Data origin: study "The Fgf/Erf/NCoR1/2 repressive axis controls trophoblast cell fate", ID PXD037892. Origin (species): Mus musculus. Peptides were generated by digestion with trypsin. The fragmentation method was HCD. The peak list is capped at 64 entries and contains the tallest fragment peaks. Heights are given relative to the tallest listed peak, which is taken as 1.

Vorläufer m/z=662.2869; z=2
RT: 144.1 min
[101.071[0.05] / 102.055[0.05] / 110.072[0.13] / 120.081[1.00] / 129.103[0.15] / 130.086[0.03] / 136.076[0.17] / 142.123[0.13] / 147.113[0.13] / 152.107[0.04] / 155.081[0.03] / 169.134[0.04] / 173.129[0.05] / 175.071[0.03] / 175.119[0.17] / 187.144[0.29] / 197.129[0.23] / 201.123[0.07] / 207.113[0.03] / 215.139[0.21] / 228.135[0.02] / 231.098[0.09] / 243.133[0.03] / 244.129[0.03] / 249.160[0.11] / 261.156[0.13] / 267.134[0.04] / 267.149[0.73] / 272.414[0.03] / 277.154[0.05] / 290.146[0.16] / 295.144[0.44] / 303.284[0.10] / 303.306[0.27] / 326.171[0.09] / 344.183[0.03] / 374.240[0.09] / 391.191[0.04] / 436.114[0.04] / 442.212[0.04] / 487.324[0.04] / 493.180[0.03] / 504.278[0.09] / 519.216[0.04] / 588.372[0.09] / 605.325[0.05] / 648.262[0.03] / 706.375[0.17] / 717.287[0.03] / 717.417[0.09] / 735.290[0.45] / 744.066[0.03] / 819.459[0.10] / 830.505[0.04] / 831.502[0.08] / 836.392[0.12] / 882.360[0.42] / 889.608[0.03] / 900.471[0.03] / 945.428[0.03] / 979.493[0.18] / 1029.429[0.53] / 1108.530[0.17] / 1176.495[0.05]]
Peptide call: FFFFSENDDR (99%)
Modified residues: none
Elemental formula: C62H78N14O19
Theoretical neutral mass: 1322.5568 Da
Mass error: +1.9 ppm
Backbone bonds with an ion: 8 of 9
Source protein: Nucleolar protein 8 (Nol8, Q3UHX0)
Taxon: Mus musculus
Neutral mass: 1322.559 Da
Annotated peaks: 102.055 is E immonium, 120.081 is F immonium, 175.119 is y_1, 267.149 is a_2, 290.146 is y_2, 295.144 is b_2, 442.212 is b_3, 519.216 is y_4, 648.262 is y_5, 717.287 is y_6-H2O, 735.290 is y_6, 882.360 is y_7, 1029.429 is y_8, 1176.495 is y_9